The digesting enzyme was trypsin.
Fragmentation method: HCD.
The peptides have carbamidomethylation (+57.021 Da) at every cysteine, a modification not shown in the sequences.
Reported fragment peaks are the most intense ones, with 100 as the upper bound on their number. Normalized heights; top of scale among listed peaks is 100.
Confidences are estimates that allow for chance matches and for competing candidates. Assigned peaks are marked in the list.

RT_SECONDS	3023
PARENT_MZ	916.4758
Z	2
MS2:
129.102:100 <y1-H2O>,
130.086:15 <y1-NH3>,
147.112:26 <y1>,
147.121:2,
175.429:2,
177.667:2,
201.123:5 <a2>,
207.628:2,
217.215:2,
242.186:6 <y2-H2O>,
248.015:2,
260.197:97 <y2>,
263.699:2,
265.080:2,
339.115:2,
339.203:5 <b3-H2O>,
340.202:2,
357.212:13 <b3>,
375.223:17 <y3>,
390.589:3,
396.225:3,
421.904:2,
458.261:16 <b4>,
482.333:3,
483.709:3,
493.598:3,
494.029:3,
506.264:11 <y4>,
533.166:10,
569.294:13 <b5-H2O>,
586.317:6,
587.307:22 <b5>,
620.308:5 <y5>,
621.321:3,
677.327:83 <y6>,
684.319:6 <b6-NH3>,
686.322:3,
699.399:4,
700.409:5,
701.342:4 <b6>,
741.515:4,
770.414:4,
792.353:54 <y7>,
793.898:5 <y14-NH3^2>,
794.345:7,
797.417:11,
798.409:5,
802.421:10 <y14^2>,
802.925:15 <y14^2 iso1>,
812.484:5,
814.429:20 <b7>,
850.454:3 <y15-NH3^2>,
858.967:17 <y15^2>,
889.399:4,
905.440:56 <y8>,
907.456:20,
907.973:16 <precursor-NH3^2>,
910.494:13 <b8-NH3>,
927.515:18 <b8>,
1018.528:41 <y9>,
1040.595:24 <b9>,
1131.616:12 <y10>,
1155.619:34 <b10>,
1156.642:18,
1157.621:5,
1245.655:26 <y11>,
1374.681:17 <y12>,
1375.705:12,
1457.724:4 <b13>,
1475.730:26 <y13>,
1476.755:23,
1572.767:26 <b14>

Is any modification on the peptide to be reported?
No modification to report.

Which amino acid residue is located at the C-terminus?
Lysine, K.

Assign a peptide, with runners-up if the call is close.
- DLKTENLLLDGNMDIK, very high

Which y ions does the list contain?
y1, y2, y3, y4, y5, y6, y7, y8, y9, y10, y11, y12, y13, y14 and y15.

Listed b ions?
b3, b4, b5, b6, b7, b8, b9, b10, b13 and b14.